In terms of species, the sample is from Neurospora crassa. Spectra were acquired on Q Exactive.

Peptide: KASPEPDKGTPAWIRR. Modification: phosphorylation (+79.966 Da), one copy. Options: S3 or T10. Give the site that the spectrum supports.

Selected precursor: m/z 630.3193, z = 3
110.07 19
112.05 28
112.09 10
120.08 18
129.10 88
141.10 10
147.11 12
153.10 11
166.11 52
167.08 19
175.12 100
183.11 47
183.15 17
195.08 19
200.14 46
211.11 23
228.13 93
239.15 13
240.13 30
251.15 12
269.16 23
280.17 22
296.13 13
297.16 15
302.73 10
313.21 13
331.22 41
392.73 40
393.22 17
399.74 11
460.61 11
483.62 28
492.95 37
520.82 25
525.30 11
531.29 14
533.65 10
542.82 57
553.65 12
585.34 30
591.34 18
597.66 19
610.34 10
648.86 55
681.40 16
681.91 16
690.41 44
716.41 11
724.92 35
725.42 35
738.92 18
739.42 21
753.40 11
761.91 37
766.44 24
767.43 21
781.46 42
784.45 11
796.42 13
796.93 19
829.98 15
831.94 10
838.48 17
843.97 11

With the modification at S3, the peptide reads KAS[Phospho]PEPDKGTPAWIRR. A fit to y9^2+ at 542.82, y11^2+ at 648.86 and y13^2+ at 761.91 is obtained with S3 and not with T10.

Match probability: 0.99
Annotated peaks:
y1	175.12
y9^2+	542.82
y11^2+	648.86
y2^2+	166.11
b2-17	183.11
b2	200.14
y2	331.22
y13^2+	761.91
b3-98	269.16
y14-98^2+ 13C	796.93
precursor-98^3+	597.66
y14-98^2+	796.42
y2-18	313.21
y6^2+	399.74
y13-17^2+	753.40
Imm-R-17	112.09
y15-98^2+	831.94